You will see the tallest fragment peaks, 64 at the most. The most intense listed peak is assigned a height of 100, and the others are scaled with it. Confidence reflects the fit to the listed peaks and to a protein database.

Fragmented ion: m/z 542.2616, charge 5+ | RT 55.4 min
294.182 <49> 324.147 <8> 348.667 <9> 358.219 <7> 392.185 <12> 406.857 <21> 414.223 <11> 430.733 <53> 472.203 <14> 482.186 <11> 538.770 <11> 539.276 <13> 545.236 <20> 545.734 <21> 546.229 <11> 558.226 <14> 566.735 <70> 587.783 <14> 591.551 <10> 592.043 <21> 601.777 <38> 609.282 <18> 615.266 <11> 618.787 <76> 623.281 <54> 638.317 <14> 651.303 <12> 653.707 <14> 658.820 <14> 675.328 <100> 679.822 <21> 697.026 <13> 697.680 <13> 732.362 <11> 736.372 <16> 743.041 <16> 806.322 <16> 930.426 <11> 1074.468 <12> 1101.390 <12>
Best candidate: (carb)-DWHHGGRENILLC(cam)TDC(cam)RIHFK - good
Formula: C116H175N39O33S2; Calculated monoisotopic mass: 2706.2656 Da; Mass error: +2.2 ppm; Share of listed intensity explained: 57%; Organism: Homo sapiens; Observed mass: 2706.272 Da; Residues the ladder does not order: D1-H3, G5-N9, T14-D15, C16-H19, F20-K21
Peak identities:
294.182 y2 +FK
430.733 y6²⁺
538.770 y8²⁺ +TD
618.787 y9²⁺ +C(cam)
675.328 y10²⁺ +L
697.026 y17³⁺
482.186 b3 +(carb)-DWH
566.735 b9²⁺
623.281 b10²⁺ +I
679.822 b11²⁺ +L
736.372 b12²⁺ +L
558.226 b9-NH3²⁺
324.147 int. WH
539.276 y8²⁺ isotope

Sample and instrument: The sample under study is from Homo sapiens. Sample conditions: strain: U2OS; extract: His10-SUMO-2 conjugate purification (denaturing). The protein sample was treated with trypsin for digestion. Acquired with HCD fragmentation.